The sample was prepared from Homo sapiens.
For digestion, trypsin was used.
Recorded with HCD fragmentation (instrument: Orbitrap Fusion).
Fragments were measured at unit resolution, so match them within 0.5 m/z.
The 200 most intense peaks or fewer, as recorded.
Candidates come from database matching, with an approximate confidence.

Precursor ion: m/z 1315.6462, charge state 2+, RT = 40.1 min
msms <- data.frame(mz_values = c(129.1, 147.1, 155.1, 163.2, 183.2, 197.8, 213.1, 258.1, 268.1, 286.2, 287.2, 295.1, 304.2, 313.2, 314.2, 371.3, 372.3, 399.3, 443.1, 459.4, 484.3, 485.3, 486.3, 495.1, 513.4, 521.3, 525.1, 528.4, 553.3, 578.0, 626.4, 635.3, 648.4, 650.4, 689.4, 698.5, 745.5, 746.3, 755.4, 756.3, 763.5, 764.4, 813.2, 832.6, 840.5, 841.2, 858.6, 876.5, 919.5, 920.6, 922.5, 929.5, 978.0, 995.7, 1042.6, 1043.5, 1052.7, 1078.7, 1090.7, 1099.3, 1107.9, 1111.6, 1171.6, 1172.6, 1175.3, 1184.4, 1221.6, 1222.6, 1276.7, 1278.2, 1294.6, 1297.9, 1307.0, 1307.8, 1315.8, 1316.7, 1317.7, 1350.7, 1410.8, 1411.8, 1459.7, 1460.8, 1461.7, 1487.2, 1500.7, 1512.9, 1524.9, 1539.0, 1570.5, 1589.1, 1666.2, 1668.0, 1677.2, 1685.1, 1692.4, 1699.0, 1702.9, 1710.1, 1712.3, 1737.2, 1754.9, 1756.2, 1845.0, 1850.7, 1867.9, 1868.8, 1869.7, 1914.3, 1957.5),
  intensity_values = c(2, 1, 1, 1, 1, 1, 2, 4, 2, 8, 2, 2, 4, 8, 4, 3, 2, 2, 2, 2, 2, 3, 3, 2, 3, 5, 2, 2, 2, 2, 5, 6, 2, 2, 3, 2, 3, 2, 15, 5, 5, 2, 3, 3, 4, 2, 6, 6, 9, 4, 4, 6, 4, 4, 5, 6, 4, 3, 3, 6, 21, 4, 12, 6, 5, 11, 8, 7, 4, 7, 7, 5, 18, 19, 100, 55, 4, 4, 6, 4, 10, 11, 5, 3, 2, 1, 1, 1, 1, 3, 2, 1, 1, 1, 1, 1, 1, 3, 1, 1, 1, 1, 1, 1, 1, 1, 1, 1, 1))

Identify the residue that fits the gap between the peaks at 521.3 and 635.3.
Gap of 114.0 observed, consistent with residue mass 114.0 for asparagine (N).

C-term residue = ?
Residue: glycine (G).

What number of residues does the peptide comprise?
Residue count: 25.

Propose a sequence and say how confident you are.
1. ESSLPSKEALEPSGENVIQNKESTG (0.99)

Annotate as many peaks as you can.
521.3 y5
635.3 y6
763.5 y7
876.5 y8
1459.7 y14
1107.9 y21++
304.2 b3
858.6 b8
929.5 b9
1042.6 b10
1171.6 b11
1867.9 b18
1184.4 b22++
1278.2 b24++
286.2 b3-H2O
399.3 b4-H2O
840.5 b8-H2O
486.3 a5
1307.0 prec-H2O++
764.4 y7 M+1
1172.6 b11 M+1
1460.8 y14 M+1
1868.8 b18 M+1